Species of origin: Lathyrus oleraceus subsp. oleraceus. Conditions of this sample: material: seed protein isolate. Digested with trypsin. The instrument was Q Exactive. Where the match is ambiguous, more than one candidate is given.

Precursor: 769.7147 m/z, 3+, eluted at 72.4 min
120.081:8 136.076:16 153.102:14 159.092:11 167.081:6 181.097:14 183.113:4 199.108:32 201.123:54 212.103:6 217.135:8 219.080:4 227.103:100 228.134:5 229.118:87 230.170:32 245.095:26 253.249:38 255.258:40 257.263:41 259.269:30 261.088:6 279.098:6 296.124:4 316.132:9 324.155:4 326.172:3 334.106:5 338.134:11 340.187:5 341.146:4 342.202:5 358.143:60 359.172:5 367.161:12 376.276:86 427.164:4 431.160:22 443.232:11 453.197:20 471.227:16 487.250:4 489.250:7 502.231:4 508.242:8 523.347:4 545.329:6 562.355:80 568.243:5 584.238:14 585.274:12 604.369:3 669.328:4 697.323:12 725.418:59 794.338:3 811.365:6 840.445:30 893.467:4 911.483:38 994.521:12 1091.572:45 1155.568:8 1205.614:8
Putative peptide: VEIPEPEMINPM[+15.9949]ADYWK[+229.1629] (0.70) / VEIPEPEMINP[+15.9949]MADYWK[+229.1629] (0.20) / VEIPEPEM[+15.9949]INPMADYWK[+229.1629] (0.05)
The peaks do not settle the modification site.
Protein match: Oil body-associated protein 2A (KIW84_015179, A0A9D5BQ22) | Position in protein: 208-224 | Precursor neutral mass: 2306.122 Da
Fragment annotation, taking the likeliest candidate: imm Y at 136.076; imm W at 159.092; a2 at 201.123; b2 at 229.118; whole tag at 230.170; internal PM[+15.9949]A at 316.132; internal PEP at 324.155; internal M[+15.9949]AD at 334.106; internal EIP at 340.187; b3 at 342.202; internal PEM at 358.143; internal MIN at 359.172; y1 at 376.276; internal PM[+15.9949]AD at 431.160; internal PEPE at 453.197; internal PEMI at 471.227; y2-NH3 at 545.329; y2 at 562.355; internal PEPEM at 584.238; internal PEMIN at 585.274; internal PEPEMI at 697.323; y3 at 725.418; y4 at 840.445; y5-H2O at 893.467; y5 at 911.483; y6-CH4SO at 994.521; y7-CH4SO at 1091.572; y7 at 1155.568; y8-CH4SO at 1205.614